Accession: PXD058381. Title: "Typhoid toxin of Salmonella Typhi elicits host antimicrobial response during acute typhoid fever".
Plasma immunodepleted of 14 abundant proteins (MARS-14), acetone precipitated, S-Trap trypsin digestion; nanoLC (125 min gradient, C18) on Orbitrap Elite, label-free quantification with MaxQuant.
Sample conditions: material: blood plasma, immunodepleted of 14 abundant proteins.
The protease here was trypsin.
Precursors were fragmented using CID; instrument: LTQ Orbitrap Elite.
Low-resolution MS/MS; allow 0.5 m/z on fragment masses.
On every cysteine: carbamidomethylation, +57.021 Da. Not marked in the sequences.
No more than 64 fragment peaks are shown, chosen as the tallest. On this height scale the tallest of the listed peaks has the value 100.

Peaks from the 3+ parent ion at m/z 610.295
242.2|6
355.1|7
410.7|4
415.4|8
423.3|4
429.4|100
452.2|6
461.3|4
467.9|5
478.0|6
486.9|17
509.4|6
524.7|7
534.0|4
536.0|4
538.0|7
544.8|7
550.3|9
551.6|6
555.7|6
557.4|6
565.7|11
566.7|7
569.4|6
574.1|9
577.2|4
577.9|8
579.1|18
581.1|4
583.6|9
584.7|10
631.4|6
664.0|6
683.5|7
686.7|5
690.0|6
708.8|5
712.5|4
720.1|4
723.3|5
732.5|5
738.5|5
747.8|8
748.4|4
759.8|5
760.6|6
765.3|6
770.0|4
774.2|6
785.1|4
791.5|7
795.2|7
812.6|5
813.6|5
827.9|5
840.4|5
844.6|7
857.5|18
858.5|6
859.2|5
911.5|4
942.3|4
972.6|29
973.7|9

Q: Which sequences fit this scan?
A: GALKSPEECPPLCSQR, probability 99%

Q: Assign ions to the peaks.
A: 550.3 = y4 | 760.6 = y6 | 857.5 = y7 | 509.4 = y8++ | 574.1 = y9++ | 242.2 = b3 | 683.5 = b7 | 812.6 = b8 | 972.6 = b9 | 486.9 = b9++ | 583.6 = b11++ | 429.4 = y7++ or a5 | 858.5 = y7 isotope | 973.7 = b9 isotope

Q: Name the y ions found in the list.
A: y4, y6, y7, y8 and y9.

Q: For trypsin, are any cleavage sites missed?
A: The chain stayed uncut after K4, which makes 1.